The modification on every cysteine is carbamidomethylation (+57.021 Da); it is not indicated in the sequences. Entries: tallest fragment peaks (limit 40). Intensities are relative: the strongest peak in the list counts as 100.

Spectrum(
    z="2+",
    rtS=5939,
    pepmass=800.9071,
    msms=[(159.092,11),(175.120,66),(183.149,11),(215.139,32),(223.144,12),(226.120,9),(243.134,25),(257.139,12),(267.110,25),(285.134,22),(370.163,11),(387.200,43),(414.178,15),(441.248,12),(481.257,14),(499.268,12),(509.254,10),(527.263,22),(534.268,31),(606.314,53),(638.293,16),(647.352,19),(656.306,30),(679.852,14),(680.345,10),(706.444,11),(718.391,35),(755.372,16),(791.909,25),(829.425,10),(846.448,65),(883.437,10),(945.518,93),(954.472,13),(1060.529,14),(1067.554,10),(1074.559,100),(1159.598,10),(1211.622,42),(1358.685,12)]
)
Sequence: ELFHEVQALFPDR (0.99)
Precursor error: -3.1 ppm; Bonds covered: 10 of 12; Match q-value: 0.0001; Observed mass: 1599.800 Da
Peaks accounted for:
175.120  y1
387.200  y3
534.268  y4
647.352  y5
718.391  y6
846.448  y7
945.518  y8
1074.559  y9
1211.622  y10
606.314  y10^2
1358.685  y11
679.852  y11^2
243.134  b2
527.263  b4
656.306  b5
755.372  b6
883.437  b7
954.472  b8
1067.554  b9
829.425  y7-NH3
509.254  b4-H2O
638.293  b5-H2O
215.139  a2
499.268  a4
791.909  p-H2O^2
257.139  internal FH-CO
267.110  internal HE
285.134  internal FH
414.178  internal FHE

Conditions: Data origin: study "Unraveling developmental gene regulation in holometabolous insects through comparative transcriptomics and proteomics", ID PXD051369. The sample derives from Bombyx mori. Conditions of this sample: material: whole animal; time: egg, freshly laid (white); stage: egg. Protease used: trypsin. Measured on Orbitrap Exploris 480 (HCD).